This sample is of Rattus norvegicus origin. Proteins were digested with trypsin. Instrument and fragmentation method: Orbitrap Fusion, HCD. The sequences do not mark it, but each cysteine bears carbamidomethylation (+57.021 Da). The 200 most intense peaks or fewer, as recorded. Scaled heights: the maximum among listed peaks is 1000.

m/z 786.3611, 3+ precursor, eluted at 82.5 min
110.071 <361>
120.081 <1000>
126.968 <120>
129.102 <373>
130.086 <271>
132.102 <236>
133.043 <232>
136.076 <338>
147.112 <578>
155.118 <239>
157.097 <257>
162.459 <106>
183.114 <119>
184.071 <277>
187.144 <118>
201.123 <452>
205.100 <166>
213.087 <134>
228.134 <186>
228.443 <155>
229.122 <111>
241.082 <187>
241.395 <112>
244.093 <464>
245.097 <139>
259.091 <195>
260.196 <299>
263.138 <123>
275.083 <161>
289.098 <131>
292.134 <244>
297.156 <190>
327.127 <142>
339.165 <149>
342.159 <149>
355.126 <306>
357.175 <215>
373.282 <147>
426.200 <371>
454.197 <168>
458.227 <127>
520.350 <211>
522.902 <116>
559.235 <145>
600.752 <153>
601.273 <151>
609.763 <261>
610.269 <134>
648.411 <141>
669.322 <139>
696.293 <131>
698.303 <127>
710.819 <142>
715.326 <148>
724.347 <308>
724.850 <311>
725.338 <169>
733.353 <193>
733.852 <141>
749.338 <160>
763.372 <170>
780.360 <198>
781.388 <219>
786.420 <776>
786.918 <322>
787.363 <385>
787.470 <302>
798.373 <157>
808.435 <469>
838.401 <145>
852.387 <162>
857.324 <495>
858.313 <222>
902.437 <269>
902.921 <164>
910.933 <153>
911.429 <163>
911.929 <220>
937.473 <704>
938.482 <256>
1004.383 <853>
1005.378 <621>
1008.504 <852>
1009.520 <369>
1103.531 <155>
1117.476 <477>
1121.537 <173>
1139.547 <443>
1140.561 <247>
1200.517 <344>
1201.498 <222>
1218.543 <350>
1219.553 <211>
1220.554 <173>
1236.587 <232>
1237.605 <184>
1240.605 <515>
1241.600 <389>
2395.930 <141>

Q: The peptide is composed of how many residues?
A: The peptide has 20 residues.

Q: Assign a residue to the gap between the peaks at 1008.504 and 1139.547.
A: The residue matching the gap of 131.043 is methionine (M), residue mass 131.040.

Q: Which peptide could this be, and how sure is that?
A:
- GFHGNNDDFLTMAECQFIIK [99%]

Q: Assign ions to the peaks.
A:
- 120.081: imm. F
- 1004.383: b9
- 1008.504: y8
- 937.473: y7
- 1005.378: b9 isotope
- 147.112: y1
- 1240.605: y10
- 857.324: b8
- 1117.476: b10
- 808.435: y6
- 1139.547: y9
- 1241.600: y10 isotope
- 129.102: y1-H2O
- 110.071: imm. H
- 1200.517: b11-H2O
- 260.196: y2
- 130.086: y1-NH3
- 609.763: b11(2+)
- 938.482: y7 isotope
- 133.043: imm. C(cam)
- 1201.498: b11-NH3
- 520.350: y4
- 780.360: precursor-H2O(3+)
- 1121.537: y9-H2O
- 205.100: b2
- 600.752: b11-H2O(2+)
- 342.159: b3
- 373.282: y3
- 559.235: b10(2+)
- 648.411: y5
- 610.269: b11(2+) isotope
- 289.098: CQ internal
- 187.144: y3(2+)

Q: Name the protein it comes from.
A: Anoctamin (Ano10, A0ABK0LE79), residues 266 to 285.